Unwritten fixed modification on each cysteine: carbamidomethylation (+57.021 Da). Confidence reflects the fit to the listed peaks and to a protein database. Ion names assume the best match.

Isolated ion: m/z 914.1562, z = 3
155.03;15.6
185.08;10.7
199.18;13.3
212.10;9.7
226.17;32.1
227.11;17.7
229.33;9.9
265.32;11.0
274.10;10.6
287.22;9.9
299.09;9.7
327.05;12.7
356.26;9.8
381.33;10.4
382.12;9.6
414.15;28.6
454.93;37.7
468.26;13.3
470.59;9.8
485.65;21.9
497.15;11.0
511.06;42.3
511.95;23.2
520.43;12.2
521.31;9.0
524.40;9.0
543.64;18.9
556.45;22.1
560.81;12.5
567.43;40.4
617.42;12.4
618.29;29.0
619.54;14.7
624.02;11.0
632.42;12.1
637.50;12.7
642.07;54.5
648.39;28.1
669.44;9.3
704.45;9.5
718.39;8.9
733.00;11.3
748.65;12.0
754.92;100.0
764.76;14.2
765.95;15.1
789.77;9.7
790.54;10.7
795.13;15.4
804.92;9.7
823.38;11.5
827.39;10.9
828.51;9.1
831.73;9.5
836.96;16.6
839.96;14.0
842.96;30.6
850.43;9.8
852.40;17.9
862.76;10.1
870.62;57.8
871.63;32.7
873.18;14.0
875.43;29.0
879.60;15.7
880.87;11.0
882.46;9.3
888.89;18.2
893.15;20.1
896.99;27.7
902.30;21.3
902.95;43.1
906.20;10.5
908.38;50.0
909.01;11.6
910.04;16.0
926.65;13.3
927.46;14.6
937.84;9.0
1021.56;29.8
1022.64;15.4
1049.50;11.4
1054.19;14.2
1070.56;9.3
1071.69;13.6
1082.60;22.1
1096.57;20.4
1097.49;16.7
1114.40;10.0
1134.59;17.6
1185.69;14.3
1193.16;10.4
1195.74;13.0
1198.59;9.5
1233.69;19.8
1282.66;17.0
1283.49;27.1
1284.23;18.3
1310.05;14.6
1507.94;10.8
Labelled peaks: 870.62 is y8; 1070.56 is y10; 1185.69 is y11; 1282.66 is y12; 642.07 is y12(2+); 1507.94 is y15; 842.96 is y25(3+); 637.50 is b6; 454.93 is b9(2+); 1021.56 is b10; 511.06 is b10(2+); 1134.59 is b11; 1233.69 is b12; 617.42 is b12(2+); 871.63 is y8 M+1; 1022.64 is b10 M+1
Suggested sequence: TLHGEVAAELLVPGAPDEAPALTEALR - fairly high
Mods: none
Backbone bonds with an ion: 10 of 26
Species: Methylorubrum extorquens
Precursor neutral mass: 2739.447 Da
Residues the ladder does not order: T1-L2, H3-V6, A7-E9, P13-A15, E18-A19, P20-R27

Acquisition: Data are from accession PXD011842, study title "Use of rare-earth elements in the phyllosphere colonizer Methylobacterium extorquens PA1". This one is from Methylorubrum extorquens PA1. The sample: strain: PA1; material: bacterial cells; setting: in planta (Arabidopsis thaliana phyllosphere). The digestion used trypsin. Instrument: Orbitrap Fusion, HCD. Low-resolution MS/MS; allow 0.5 m/z on fragment masses.